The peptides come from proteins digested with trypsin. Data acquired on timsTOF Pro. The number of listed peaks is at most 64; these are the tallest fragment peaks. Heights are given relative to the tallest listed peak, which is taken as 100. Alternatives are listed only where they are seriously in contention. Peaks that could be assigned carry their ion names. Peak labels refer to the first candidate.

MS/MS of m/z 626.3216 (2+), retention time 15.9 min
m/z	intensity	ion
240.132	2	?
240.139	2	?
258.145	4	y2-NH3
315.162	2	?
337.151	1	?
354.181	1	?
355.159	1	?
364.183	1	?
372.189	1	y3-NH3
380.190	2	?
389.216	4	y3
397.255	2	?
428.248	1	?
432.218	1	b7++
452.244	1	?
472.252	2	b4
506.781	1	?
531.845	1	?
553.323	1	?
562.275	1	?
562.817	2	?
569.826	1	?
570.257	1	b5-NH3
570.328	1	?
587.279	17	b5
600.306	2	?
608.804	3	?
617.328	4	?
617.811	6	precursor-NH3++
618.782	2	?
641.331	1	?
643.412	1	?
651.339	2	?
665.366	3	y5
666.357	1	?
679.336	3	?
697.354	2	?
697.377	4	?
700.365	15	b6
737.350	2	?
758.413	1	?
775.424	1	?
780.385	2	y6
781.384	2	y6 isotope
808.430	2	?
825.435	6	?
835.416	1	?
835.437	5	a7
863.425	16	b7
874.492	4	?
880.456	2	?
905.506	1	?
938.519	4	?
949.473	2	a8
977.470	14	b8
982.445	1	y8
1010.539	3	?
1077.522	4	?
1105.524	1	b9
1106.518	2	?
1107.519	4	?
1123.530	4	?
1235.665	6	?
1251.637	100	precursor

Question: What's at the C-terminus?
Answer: Lysine, i.e. K.

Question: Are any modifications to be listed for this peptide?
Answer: No.

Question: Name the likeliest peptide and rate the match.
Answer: LRSDDIYNQK, 99%

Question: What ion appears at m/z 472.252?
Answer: The ion b4 accounts for m/z 472.252: the first 4 residues (LRSD), charge 1+.